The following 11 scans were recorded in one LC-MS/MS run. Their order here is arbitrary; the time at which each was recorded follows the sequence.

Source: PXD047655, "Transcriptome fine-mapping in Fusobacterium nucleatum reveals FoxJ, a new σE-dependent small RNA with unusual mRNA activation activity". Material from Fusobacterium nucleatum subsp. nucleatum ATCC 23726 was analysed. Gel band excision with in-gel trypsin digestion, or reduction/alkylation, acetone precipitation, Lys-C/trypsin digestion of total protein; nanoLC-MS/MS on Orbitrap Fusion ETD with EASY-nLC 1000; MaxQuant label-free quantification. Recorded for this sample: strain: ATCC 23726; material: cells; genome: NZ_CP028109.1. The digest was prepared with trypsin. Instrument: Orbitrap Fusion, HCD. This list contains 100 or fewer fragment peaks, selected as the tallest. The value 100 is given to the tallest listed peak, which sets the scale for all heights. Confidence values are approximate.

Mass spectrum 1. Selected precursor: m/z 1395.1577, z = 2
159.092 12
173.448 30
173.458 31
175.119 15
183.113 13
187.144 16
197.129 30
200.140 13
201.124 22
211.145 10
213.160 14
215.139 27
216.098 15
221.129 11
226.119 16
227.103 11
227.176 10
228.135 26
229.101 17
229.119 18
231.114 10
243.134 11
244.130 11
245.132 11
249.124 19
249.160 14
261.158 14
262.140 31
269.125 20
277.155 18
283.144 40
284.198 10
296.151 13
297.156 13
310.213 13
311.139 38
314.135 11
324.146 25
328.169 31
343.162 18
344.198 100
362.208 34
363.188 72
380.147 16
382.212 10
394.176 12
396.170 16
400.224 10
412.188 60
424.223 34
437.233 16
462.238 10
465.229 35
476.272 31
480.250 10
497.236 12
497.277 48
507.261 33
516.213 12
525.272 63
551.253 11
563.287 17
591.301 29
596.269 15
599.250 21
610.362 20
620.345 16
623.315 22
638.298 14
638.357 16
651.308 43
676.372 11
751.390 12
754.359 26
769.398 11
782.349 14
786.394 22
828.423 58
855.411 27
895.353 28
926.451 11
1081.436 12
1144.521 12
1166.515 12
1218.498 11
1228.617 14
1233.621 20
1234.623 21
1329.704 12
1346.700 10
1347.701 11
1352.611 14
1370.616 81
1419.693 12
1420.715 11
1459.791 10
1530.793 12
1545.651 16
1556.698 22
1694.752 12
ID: LTFYLMPMVHWPESMATYDITDK
Estimated confidence: confident
Fragment matches: 344.198: b3-H2O+; 1370.616: y12+; 363.188: y3+; 525.272: b4+; 412.188: internal TFY; 497.277: a4+; 651.308: internal PMVHW; 465.229: internal PMVH; 362.208: b3+; 424.223: internal FYL; 507.261: b4-H2O+; 328.169: internal PMV; 262.140: y2+; 476.272: y4+; 197.129: b2-H2O+; 591.301: y5+; 215.139: b2+; 855.411: y7+; 754.359: y6+; 1556.698: y13+; 1234.623: b10+ isotope; 1233.621: b10+; 610.362: a5+; 620.345: b5-H2O+; 638.357: b5+; 380.147: internal TYD; 187.144: a2+; 1352.611: y12-H2O+; 1144.521: y10+; 516.213: internal PESMA; 159.092: imm(W); 751.390: b6-H2O+; 394.176: internal TFY-H2O; 1419.693: b11+; 314.135: internal PES; 769.398: b6+; 926.451: y8+; 244.130: y2-H2O+
Retention time: 130.8 min

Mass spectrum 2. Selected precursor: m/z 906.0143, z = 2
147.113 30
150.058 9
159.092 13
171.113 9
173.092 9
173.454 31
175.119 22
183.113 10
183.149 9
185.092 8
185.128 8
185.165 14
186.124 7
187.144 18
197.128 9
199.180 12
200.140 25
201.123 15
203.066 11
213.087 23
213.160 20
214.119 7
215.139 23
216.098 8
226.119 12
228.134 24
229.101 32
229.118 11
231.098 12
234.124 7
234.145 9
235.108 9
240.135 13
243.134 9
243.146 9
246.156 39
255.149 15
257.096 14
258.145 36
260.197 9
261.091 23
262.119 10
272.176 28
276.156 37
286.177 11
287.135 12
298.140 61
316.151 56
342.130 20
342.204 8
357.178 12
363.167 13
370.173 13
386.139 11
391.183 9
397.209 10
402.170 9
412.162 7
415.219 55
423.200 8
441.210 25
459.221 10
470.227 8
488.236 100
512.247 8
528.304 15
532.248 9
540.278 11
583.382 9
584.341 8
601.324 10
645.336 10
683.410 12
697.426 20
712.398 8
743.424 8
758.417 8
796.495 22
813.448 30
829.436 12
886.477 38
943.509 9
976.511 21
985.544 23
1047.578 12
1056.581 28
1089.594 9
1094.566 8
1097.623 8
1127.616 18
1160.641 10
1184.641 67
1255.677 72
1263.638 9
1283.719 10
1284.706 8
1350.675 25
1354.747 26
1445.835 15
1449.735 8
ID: DSIVIVNKLDLIPDEK
Estimated confidence: confident
Fragment matches: 488.236: y4+; 298.140: b3-H2O+; 316.151: b3+; 415.219: b4+; 276.156: y2+; 258.145: y2-H2O+; 147.113: y1+; 342.130: internal PDE; 528.304: b5+; 829.436: y7+; 203.066: b2+; 601.324: y5+; 397.209: b4-H2O+; 1283.719: y11+; 391.183: y3+; 470.227: y4-H2O+; 342.204: internal LDL; 1097.623: b10+
Retention time: 98.4 min

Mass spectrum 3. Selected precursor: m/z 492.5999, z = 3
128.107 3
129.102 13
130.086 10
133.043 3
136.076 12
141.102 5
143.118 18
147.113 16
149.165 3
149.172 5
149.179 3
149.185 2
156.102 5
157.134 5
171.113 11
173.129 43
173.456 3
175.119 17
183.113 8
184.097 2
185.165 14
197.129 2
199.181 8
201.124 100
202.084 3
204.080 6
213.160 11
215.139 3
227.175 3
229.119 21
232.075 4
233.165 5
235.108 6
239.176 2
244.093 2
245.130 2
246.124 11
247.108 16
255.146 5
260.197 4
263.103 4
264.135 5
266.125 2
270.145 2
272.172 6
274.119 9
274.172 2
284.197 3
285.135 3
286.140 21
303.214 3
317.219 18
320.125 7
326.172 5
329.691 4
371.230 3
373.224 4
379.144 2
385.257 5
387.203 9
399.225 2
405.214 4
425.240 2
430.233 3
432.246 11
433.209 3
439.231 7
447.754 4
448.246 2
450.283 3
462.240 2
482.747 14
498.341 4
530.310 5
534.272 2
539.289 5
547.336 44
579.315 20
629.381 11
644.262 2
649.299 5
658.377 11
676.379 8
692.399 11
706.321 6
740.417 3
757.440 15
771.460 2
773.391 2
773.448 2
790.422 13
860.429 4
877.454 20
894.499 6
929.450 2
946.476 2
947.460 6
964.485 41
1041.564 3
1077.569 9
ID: DLGLLSSNEPFKR
Estimated confidence: confident
Fragment matches: 201.124: a2+; 547.336: y4+; 964.485: y8+; 286.140: b3+; 229.119: b2+; 877.454: y7+; 143.118: internal LG-CO; 175.119: y1+; 482.747: y8++; 790.422: y6+; 171.113: internal LG; 1077.569: y9+; 387.203: y6-NH3++; 676.379: y5+; 199.181: internal LL-CO; 439.231: y7++; 947.460: y8-NH3+; 539.289: y9++; 530.310: y4-NH3+; 329.691: y5-H2O++; 373.224: internal PFK; 860.429: y7-NH3+; 284.197: internal LGL; 202.084: internal SN; 371.230: a4+; 303.214: y2+; 227.175: internal LL; 450.283: y3+; 399.225: b4+; 773.391: y6-NH3+; 244.093: internal NE; 274.172: y4++; 946.476: y8-H2O+; 245.130: internal PF
Retention time: 82.9 min

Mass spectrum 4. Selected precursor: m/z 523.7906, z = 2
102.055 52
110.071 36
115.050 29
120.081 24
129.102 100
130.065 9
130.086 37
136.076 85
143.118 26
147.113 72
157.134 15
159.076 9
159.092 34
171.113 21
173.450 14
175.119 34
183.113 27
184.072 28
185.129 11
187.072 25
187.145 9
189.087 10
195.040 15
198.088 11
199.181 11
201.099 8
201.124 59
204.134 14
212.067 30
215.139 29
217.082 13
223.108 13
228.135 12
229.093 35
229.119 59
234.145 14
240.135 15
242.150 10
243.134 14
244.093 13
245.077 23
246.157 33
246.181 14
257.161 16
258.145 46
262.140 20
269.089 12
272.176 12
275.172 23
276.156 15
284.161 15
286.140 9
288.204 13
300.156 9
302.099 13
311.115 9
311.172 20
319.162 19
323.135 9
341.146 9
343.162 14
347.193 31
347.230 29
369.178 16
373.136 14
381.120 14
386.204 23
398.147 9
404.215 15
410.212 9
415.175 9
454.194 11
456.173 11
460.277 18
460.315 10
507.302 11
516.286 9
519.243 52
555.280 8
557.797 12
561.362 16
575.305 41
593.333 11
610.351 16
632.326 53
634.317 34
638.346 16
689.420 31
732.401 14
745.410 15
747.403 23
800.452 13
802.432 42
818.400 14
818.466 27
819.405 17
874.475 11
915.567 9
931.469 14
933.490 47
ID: IDEGATLTVK
Estimated confidence: confident
Fragment matches: 129.102: y1-H2O+; 147.113: y1+; 229.119: b2+; 201.124: a2+; 102.055: imm(E); 933.490: y9+; 130.086: y1-NH3+; 689.420: y7+; 347.230: y3+; 818.466: y8+; 561.362: y5+; 246.181: y2+; 800.452: y8-H2O+; 272.176: y5-H2O++; 460.315: y4+
Probable second peptide in the scan: GGEGGIDLAEK, charge 2, m/z 523.26; its peaks: 115.050: b2+; 244.093: b3+; 276.156: y2+; 347.193: y3+; 460.277: y4+; 575.305: y5+; 745.410: y7+; 802.432: y8+; 931.469: y9+
Retention time: 53.4 min

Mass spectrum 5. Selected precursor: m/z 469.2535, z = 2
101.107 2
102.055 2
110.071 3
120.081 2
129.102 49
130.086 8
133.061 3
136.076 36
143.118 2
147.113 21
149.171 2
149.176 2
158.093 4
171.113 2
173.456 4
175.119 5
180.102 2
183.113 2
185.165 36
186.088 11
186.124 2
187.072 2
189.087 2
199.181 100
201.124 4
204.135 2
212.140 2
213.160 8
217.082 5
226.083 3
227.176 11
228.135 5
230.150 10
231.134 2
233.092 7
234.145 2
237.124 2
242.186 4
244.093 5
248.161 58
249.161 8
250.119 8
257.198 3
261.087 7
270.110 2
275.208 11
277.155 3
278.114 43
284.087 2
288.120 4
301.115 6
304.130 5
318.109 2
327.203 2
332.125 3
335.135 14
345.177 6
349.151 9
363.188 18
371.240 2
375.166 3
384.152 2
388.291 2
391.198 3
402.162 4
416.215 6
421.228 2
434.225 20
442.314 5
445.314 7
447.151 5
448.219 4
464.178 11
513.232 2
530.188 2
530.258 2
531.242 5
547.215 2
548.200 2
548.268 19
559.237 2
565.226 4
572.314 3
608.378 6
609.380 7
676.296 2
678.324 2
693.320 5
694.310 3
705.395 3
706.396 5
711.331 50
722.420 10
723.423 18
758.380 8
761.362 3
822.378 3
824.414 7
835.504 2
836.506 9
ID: LIYNADTK
Estimated confidence: confident
Fragment matches: 199.181: a2+; 248.161: y2+; 711.331: y6+; 129.102: y1-H2O+; 278.114: internal YN; 136.076: imm(Y); 147.113: y1+; 434.225: y4+; 548.268: y5+; 363.188: y3+; 464.178: internal YNAD; 186.088: internal NA; 227.176: b2+; 230.150: y2-H2O+; 349.151: internal YNA; 130.086: y1-NH3+; 250.119: internal YN-CO; 249.161: internal IY-CO; 824.414: y7+; 301.115: internal NAD; 345.177: y3-H2O+; 416.215: y4-H2O+; 531.242: y5-NH3+; 217.082: internal DT; 693.320: y6-H2O+; 402.162: internal NADT; 158.093: internal NA-CO; 288.120: internal ADT; 391.198: internal IYN; 694.310: y6-NH3+; 277.155: internal IY; 530.258: y5-H2O+; 101.107: imm(K); 231.134: y2-NH3+; 189.087: internal DT-CO; 270.110: internal ADT-H2O; 187.072: internal AD
Probable second peptide in the scan: VLNYGLKK, charge 2, m/z 467.79; its peaks: 213.160: b2+; 275.208: y2+; 327.203: b3+; 388.291: y3+; 445.314: y4+; 608.378: y5+; 722.420: y6+; 835.504: y7+
Retention time: 46.3 min

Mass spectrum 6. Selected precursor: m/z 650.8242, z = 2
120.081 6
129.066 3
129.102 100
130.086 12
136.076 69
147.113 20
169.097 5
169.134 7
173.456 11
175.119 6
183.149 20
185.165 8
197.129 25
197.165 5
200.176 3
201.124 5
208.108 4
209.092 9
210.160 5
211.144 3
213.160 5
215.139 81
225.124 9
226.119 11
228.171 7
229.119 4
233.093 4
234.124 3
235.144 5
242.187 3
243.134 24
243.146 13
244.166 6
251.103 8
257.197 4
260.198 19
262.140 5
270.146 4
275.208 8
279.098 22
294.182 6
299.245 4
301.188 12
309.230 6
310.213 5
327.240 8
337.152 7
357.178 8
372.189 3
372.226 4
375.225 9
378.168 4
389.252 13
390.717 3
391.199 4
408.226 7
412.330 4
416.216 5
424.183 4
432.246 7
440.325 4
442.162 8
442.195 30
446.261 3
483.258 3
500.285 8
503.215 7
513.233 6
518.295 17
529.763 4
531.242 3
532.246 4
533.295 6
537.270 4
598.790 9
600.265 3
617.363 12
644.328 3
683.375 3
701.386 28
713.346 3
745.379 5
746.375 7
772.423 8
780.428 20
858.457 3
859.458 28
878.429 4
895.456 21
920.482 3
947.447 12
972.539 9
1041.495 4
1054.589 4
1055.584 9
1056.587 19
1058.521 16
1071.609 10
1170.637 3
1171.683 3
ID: ELYDYVENKK
Estimated confidence: confident
Fragment matches: 129.102: y1-H2O+; 215.139: a2+; 136.076: imm(Y); 243.134: b2+; 895.456: y7+; 780.428: y6+; 147.113: y1+; 518.295: y4+; 1058.521: y8+; 389.252: y3+; 617.363: y5+; 130.086: y1-NH3+; 225.124: b2-H2O+; 442.162: internal YDY; 275.208: y2+; 500.285: y4-H2O+; 503.215: b4-H2O+; 878.429: y7-NH3+; 372.226: y3-NH3+; 1041.495: y8-NH3+; 529.763: y8++; 378.168: internal DYV; 257.197: y2-H2O+; 390.717: y6++; 372.189: internal ENK
Probable second peptide in the scan: KVVISAPATGDLK, charge 2, m/z 649.89; its peaks: 228.171: b2+; 260.198: y2+; 327.240: b3+; 375.225: y3+; 432.246: y4+; 440.325: b4+; 533.295: y5+; 701.386: y7+; 772.423: y8+; 859.458: y9+; 972.539: y10+; 1071.609: y11+
Retention time: 57.2 min

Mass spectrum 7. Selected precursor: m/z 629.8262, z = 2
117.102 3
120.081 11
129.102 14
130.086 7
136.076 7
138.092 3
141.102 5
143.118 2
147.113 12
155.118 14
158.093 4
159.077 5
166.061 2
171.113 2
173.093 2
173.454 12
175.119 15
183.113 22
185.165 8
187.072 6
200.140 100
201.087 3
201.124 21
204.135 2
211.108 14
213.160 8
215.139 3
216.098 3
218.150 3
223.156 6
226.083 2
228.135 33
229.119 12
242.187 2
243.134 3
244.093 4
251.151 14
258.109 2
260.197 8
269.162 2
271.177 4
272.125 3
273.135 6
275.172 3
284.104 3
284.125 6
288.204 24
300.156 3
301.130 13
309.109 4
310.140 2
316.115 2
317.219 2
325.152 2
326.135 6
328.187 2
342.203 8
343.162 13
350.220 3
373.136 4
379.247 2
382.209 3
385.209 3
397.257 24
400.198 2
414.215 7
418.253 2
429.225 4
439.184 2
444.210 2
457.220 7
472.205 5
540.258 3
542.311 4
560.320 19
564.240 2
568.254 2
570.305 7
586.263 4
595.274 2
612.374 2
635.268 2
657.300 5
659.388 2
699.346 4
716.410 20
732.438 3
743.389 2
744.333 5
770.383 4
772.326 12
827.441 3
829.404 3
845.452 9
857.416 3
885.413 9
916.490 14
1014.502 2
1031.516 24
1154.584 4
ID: NLDAEGVYHLK
Estimated confidence: confident
Fragment matches: 200.140: a2+; 228.135: b2+; 397.257: y3+; 1031.516: y9+; 201.124: internal LD-CO; 716.410: y6+; 560.320: y4+; 211.108: b2-NH3+; 129.102: y1-H2O+; 916.490: y8+; 251.151: internal HL; 301.130: internal YH; 343.162: b3+; 229.119: internal LD; 147.113: y1+; 845.452: y7+; 260.197: y2+; 414.215: internal YHL; 457.220: internal GVYH; 130.086: y1-NH3+; 136.076: imm(Y); 223.156: internal HL-CO; 187.072: internal DA; 273.135: internal YH-CO; 326.135: b3-NH3+; 159.077: internal DA-CO; 542.311: y4-H2O+; 373.136: internal DAEG; 201.087: internal AE; 827.441: y7-H2O+; 300.156: internal LDA; 400.198: internal VYH; 659.388: y5+; 173.093: internal AE-CO; 258.109: internal AEG; 316.115: internal DAE; 325.152: b3-H2O+; 242.187: y2-H2O+; 379.247: y3-H2O+
Retention time: 63.1 min

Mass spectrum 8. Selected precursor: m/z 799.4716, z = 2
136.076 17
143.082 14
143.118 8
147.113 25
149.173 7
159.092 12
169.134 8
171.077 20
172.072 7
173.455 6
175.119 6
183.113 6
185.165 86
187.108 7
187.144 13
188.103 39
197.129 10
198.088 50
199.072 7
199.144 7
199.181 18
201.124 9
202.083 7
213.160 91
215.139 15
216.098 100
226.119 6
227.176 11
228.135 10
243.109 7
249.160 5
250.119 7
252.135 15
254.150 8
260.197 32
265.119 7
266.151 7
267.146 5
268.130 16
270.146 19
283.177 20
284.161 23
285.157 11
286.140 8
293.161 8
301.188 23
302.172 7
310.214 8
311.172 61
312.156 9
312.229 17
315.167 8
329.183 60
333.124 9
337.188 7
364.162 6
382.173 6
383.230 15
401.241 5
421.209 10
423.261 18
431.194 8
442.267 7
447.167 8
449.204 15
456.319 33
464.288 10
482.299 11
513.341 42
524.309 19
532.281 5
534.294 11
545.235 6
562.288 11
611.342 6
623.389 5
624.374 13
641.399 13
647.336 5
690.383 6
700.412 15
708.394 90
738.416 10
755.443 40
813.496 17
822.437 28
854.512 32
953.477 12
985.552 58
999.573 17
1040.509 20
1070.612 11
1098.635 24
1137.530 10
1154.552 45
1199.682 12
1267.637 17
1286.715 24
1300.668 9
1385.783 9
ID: LVVSTIMVNQGPVLK
Estimated confidence: confident
Fragment matches: 213.160: b2+; 185.165: a2+; 985.552: y9+; 513.341: y5+; 755.443: y7+; 456.319: y4+; 260.197: y2+; 854.512: y8+; 147.113: y1+; 1286.715: y12+; 1098.635: y10+; 284.161: internal STI-H2O; 312.229: b3+; 641.399: y6+; 624.374: y6-NH3+; 1199.682: y11+; 482.299: b5-H2O+; 738.416: y7-NH3+; 1385.783: y13+; 254.150: internal GPV; 310.214: internal PVL; 302.172: internal STI; 401.241: internal VSTI
Probable second peptide in the scan: NTLINSMNPSTYLK, charge 2, m/z 798.41; its peaks: 216.098: b2+; 329.183: b3+; 423.261: y3+; 442.267: b4+; 524.309: y4+; 611.342: y5+; 708.394: y6+; 822.437: y7+; 953.477: y8+; 1040.509: y9+; 1154.552: y10+; 1267.637: y11+
Retention time: 93.7 min

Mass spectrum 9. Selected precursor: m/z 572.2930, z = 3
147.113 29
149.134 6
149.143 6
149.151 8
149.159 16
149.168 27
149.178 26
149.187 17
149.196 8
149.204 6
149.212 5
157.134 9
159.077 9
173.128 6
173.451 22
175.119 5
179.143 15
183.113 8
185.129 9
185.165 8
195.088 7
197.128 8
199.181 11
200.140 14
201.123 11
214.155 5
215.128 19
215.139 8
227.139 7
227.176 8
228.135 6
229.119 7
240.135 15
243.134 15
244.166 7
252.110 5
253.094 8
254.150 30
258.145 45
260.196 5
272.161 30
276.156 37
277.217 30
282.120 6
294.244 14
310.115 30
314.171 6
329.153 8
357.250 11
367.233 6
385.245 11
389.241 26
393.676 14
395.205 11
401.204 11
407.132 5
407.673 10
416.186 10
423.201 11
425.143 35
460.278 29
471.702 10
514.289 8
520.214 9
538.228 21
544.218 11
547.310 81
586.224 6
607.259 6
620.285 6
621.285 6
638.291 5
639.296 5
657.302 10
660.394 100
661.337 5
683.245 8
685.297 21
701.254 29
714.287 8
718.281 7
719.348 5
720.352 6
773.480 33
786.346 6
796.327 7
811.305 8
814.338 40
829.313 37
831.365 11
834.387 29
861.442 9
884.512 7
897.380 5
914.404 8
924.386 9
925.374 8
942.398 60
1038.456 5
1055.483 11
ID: IDGHDFEQILSALEK
Estimated confidence: confident
Fragment matches: 660.394: y6+; 547.310: y5+; 942.398: b8+; 258.145: a3+; 814.338: b7+; 276.156: y2+; 425.143: internal DGHD; 773.480: y7+; 254.150: internal LSA-H2O; 310.115: internal DGH; 272.161: internal LSA; 147.113: y1+; 460.278: y4+; 389.241: y3+; 538.228: b5+; 685.297: b6+; 243.134: internal LE; 385.245: internal ILSA; 395.205: a4+; 199.181: internal IL-CO; 201.123: a2+; 1055.483: b9+; 401.204: internal SALE; 423.201: b4+; 471.702: b8++; 407.673: b7++; 657.302: a6+; 185.129: internal AL; 520.214: b5-H2O+; 157.134: internal AL-CO; 159.077: internal SA; 924.386: b8-H2O+; 925.374: b8-NH3+; 227.176: internal IL; 253.094: internal HD; 215.139: internal LE-CO; 914.404: a8+; 229.119: b2+; 195.088: internal GH; 796.327: b7-H2O+; 884.512: y8-NH3+; 786.346: a7+; 314.171: internal ALE; 1038.456: b9-NH3+
Retention time: 125.4 min

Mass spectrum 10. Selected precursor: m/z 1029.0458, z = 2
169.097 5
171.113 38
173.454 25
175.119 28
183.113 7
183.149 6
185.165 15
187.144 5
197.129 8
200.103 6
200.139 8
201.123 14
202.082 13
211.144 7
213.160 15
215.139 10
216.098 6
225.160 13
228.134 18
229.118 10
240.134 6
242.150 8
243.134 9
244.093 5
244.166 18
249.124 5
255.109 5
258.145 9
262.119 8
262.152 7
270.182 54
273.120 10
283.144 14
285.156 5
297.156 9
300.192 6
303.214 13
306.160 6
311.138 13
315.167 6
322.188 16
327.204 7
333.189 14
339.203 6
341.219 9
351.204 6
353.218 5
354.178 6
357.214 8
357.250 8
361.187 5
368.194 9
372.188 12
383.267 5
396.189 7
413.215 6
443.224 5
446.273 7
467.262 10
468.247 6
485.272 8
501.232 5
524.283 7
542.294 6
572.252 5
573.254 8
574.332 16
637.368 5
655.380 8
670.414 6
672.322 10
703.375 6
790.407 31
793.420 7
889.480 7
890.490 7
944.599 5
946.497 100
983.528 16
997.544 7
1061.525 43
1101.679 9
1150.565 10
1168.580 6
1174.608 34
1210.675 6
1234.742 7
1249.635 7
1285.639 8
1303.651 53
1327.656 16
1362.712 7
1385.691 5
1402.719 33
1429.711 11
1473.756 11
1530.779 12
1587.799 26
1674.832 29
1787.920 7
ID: GIVLSGGAVEIDGVSEQIASR
Estimated confidence: confident
Fragment matches: 946.497: y9+; 270.182: b3+; 1303.651: y12+; 1061.525: y10+; 171.113: b2+; 1174.608: y11+; 1402.719: y13+; 790.407: y7+; 1674.832: y17+; 175.119: y1+; 1587.799: y16+; 228.134: internal GAV; 574.332: y5+; 213.160: internal IV; 185.165: internal IV-CO; 333.189: y3+; 201.123: internal LS; 202.082: internal SGG; 1530.779: y15+; 1473.756: y14+; 273.120: internal SGGA; 229.118: internal VE; 215.139: internal EI-CO; 258.145: internal LSG; 243.134: internal EI; 1285.639: y12-H2O+; 242.150: internal QI; 357.214: internal VLSG; 655.380: b8+; 890.490: y8+ isotope; 262.152: y2+; 1787.920: y18+; 446.273: y4+; 183.113: internal LS-H2O; 889.480: y8+; 703.375: y6+; 240.134: internal LSG-H2O; 315.167: internal LSGG; 300.192: internal VLS; 285.156: internal GGAV; 1385.691: y13-NH3+; 383.267: b4+; 637.368: b8-H2O+
Retention time: 98.8 min

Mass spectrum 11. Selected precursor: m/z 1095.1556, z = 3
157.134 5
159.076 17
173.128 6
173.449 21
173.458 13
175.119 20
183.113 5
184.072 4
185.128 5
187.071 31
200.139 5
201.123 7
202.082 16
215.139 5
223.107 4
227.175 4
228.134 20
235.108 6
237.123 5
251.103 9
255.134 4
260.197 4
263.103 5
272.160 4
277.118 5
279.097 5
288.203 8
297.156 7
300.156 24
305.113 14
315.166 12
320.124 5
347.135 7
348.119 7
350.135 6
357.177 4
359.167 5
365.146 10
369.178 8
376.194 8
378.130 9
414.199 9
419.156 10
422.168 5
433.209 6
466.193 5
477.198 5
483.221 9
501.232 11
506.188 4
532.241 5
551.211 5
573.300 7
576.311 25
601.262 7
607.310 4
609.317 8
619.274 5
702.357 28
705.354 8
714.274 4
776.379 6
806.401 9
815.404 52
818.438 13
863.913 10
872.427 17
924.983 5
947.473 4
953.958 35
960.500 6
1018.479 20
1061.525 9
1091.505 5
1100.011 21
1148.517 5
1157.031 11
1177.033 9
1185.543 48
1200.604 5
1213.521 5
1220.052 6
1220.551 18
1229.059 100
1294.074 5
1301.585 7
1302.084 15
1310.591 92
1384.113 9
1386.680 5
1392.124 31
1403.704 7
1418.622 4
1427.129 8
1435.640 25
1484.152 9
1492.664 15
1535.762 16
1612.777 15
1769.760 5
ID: DALNSYYSGNYEYNPEWRNELESISNR
Estimated confidence: confident
Fragment matches: 1229.059: y20++; 1310.591: y21++; 815.404: y13++; 1185.543: y19++; 953.958: y15++; 187.071: b2+; 1392.124: y22++; 702.357: y11++; 1435.640: y23++; 576.311: y5+; 300.156: b3+; 1100.011: y17++; 1018.479: y16++; 175.119: y1+; 228.134: internal LN; 1220.551: y20-NH3++; 159.076: a2+; 872.427: y14++; 202.082: internal NS; 1492.664: y24++; 1302.084: y21-NH3++; 1612.777: y13-NH3+; 818.438: y7+; 315.166: internal LNS; 1157.031: y18++; 501.232: b5+; 863.913: y14-NH3++; 365.146: internal NSY; 483.221: b5-H2O+; 1484.152: y24-NH3++; 1177.033: y19-NH3++; 1061.525: y9+; 806.401: y13-H2O++; 251.103: internal SY; 414.199: b4+; 1427.129: y23-NH3++; 705.354: y6+; 609.317: y10++; 376.194: y3+; 201.123: internal SI; 1301.585: y21-H2O++; 347.135: internal NSY-H2O; 297.156: internal LNS-H2O; 1403.704: y11+; 173.128: internal SI-CO; 1220.052: y20-H2O++; 1200.604: y10-NH3+; 1386.680: y11-NH3+; 1091.505: y17-NH3++; 200.139: internal LN-CO; 359.167: y3-NH3+; 1148.517: y18-NH3++; 183.113: internal SI-H2O; 157.134: internal AL-CO; 185.128: internal AL; 422.168: internal YSGN; 947.473: y8+; 184.072: internal NS-H2O; 223.107: internal SY-CO; 272.160: a3+; 357.177: internal NEL
Retention time: 102.0 min